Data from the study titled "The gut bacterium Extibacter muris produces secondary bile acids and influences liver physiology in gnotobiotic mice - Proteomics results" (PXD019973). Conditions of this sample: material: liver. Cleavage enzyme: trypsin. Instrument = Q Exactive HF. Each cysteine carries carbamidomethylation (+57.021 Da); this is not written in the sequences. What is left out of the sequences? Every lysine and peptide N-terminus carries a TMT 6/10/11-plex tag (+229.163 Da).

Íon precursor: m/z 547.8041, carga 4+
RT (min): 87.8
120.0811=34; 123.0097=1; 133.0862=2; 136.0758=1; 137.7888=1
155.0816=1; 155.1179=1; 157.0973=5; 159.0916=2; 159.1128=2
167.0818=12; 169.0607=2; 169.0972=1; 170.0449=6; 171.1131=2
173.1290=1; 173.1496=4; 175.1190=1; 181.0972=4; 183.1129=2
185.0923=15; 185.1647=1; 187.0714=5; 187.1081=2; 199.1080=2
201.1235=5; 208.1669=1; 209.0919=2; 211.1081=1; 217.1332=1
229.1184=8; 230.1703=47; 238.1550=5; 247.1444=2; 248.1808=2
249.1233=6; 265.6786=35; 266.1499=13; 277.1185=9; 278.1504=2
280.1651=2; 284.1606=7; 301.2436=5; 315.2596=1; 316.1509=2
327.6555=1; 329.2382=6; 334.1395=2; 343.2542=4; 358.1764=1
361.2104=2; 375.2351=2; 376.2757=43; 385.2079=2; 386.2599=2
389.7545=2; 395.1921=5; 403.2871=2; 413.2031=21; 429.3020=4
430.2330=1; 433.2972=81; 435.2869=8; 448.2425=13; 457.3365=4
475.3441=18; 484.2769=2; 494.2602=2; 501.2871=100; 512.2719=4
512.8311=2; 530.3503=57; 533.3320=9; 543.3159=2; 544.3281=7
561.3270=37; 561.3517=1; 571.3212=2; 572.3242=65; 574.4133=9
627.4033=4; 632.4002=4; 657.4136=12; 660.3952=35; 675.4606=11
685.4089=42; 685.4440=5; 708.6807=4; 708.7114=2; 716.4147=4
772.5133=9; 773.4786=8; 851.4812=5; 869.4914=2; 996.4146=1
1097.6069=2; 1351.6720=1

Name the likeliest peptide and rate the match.
VGDAIPSVEVFEGEPGK, probability 99%

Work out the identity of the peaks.
- b3, 501.2871
- y2, 433.2972
- b4, 572.3242
- y3, 530.3503
- cleaved tag, 230.1703
- y1, 376.2757
- b5, 685.4089
- y3(2+), 265.6786
- imm. F, 120.0811
- int. PSVE, 413.2031
- int. PS, 185.0923
- int. PSV-18, 266.1499
- int. PS-18, 167.0818
- a5, 657.4136
- int. FE, 277.1185
- int. VE, 229.1184
- int. PSV, 284.1606
- a4, 544.3281
- b1, 329.2382
- int. FE-28, 249.1233
- int. VE-28, 201.1235
- a1, 301.2436
- int. PS-28, 157.0973
- int. DA, 187.0714
- b7-18, 851.4812
- int. PSVEV, 512.2719
- y5, 716.4147
- int. VF, 247.1444
- b9, 1097.6069
- int. SV-28, 159.1128
- b2, 386.2599
- b7, 869.4914
- int. FEG, 334.1395
- int. SVE, 316.1509
- int. SV, 187.1081
- int. PG, 155.0816
- int. SV-18, 169.0972
- int. VE-18, 211.1081